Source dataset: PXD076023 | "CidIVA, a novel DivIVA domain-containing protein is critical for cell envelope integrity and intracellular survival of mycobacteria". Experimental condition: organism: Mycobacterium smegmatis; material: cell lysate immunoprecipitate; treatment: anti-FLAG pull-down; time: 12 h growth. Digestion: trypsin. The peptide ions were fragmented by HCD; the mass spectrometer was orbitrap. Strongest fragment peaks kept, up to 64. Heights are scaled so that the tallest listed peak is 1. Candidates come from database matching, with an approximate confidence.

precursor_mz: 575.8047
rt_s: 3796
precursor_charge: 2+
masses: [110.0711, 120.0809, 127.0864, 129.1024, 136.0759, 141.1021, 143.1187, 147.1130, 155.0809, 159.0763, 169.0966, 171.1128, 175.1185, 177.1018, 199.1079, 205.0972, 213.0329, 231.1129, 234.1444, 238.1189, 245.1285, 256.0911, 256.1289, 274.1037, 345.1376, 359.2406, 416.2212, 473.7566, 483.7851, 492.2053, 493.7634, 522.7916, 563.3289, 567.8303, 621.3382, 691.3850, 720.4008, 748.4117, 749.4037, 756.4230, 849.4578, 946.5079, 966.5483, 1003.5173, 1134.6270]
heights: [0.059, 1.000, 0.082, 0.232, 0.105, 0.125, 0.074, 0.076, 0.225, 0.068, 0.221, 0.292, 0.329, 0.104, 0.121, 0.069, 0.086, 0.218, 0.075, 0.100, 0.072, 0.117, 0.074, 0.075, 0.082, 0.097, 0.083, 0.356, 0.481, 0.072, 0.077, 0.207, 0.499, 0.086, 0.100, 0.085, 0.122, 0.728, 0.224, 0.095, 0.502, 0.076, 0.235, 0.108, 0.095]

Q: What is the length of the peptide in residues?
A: A total of 11 residues.

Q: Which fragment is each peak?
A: 175.1185 -> y1 +R | 359.2406 -> y3 +AL | 563.3289 -> y5 +GF | 691.3850 -> y6 +Q | 748.4117 -> y7 +G | 849.4578 -> y8 +T | 946.5079 -> y9 +P | 473.7566 -> y9++ | 1003.5173 -> y10 +G | 205.0972 -> b2 +FG | 416.2212 -> y8-H2O++ | 493.7634 -> y10-NH3++ | 177.1018 -> a2 | 127.0864 -> int. GP-CO | 155.0809 -> int. GP | 159.0763 -> int. TG | 171.1128 -> int. PT-CO | 199.1079 -> int. PT | 238.1189 -> int. GPT-H2O | 256.1289 -> int. GPT | 120.0809 -> Imm-F

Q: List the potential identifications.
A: FGPTGQGFALR - 99%

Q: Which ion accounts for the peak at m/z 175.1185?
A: Ion: y1. m/z: 175.1185. Corresponds to the last residue (R), charge 1+.

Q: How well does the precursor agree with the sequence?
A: +1.5 ppm, based on a calculated m/z of 575.8038.

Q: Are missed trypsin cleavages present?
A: Missed sites: 0.

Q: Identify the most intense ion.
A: m/z 120.0809 is assigned as Imm-F, that is, the immonium ion of phenylalanine.